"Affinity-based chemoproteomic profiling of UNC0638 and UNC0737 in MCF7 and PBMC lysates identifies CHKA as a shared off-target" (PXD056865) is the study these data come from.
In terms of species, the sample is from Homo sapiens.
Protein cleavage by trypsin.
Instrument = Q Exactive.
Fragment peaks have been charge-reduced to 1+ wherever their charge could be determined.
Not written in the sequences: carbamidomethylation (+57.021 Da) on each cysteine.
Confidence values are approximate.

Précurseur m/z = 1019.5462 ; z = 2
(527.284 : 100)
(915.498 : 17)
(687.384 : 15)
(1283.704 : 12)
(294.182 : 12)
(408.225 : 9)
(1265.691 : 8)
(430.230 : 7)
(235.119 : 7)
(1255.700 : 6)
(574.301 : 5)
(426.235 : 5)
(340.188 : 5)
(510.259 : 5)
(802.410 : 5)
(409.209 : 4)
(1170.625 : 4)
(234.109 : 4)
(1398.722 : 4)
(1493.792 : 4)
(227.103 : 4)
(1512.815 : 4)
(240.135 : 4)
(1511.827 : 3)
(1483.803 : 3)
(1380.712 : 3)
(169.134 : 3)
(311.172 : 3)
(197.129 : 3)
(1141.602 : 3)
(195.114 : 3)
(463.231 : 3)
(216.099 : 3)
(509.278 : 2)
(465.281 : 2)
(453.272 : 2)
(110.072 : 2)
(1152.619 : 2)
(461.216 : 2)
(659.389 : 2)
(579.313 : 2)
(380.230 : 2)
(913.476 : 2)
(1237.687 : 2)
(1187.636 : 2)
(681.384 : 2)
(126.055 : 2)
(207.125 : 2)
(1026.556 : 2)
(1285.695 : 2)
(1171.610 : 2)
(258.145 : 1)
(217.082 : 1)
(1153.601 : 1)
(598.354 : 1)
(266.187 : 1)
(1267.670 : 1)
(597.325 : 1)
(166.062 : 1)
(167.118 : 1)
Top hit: LDPHPELLPELGSLPPVNT [0.99]
Mods: none; Elemental formula: C93H148N22O29; Monoisotopic mass: 2037.0783 Da; Cleavages seen: 9 of 18; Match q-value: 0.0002
Peak assignments:
(527.284 : 100) y5
(915.498 : 17) b8
(687.384 : 15) int(PHPELL)
(1283.704 : 12) unassigned
(294.182 : 12) int(PPV)
(408.225 : 9) int(PPVN)
(1265.691 : 8) unassigned
(430.230 : 7) y4
(235.119 : 7) int(PH)
(1255.700 : 6) unassigned
(574.301 : 5) int(PHPEL)
(426.235 : 5) unassigned
(340.188 : 5) int(PEL)
(510.259 : 5) y5-NH3
(802.410 : 5) b7
(409.209 : 4) unassigned
(1170.625 : 4) unassigned
(234.109 : 4) y2
(1398.722 : 4) b13
(1493.792 : 4) b14-H2O
(227.103 : 4) int(PE)
(1512.815 : 4) unassigned
(240.135 : 4) int(LGS-H2O)
(1511.827 : 3) b14
(1483.803 : 3) unassigned
(1380.712 : 3) b13-H2O
(169.134 : 3) int(PV-CO)
(311.172 : 3) int(PVN)
(197.129 : 3) int(PV)
(1141.602 : 3) b10
(195.114 : 3) int(PP)
(463.231 : 3) b4
(216.099 : 3) y2-H2O
(509.278 : 2) y5-H2O
(465.281 : 2) unassigned
(453.272 : 2) int(PELL)
(110.072 : 2) H immonium
(1152.619 : 2) unassigned
(461.216 : 2) int(PHPE)
(659.389 : 2) unassigned
(579.313 : 2) unassigned
(380.230 : 2) unassigned
(913.476 : 2) unassigned
(1237.687 : 2) unassigned
(1187.636 : 2) unassigned
(681.384 : 2) unassigned
(126.055 : 2) unassigned
(207.125 : 2) int(PH-CO)
(1026.556 : 2) y10
(1285.695 : 2) unassigned
(1171.610 : 2) unassigned
(258.145 : 1) int(LGS)
(217.082 : 1) y2-NH3
(1153.601 : 1) unassigned
(598.354 : 1) unassigned
(266.187 : 1) unassigned
(1267.670 : 1) unassigned
(597.325 : 1) int(PELGSL)
(166.062 : 1) unassigned
(167.118 : 1) int(PP-CO)